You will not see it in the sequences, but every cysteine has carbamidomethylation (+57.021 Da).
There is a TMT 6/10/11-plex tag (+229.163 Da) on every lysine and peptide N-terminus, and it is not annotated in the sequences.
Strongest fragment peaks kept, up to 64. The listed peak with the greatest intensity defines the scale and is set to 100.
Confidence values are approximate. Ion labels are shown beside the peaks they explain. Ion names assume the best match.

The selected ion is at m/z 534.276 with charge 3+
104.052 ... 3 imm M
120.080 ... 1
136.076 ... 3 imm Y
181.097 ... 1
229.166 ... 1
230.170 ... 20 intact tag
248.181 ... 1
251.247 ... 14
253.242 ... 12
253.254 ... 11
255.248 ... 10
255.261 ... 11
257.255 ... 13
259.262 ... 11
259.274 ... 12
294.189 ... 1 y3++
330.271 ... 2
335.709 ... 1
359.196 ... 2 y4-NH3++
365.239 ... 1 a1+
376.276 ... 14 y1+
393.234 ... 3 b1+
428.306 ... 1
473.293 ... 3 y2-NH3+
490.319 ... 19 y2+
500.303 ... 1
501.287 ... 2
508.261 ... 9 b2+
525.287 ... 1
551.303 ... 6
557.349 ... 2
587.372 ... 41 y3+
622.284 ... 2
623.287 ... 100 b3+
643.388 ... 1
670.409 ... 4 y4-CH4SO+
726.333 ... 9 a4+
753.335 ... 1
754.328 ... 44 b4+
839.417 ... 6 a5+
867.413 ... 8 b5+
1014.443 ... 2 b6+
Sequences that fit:
- YDDMIM[Oxidation]PNK (almost certain)
Chemical formula: C64[13C]8H115N13[15N]2O21S2
Stretches of unproven order: none

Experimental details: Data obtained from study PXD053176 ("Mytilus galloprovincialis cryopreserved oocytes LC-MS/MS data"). Organism: Mytilus galloprovincialis. Peptides were generated by digestion with trypsin. The data come from LTQ Orbitrap Elite.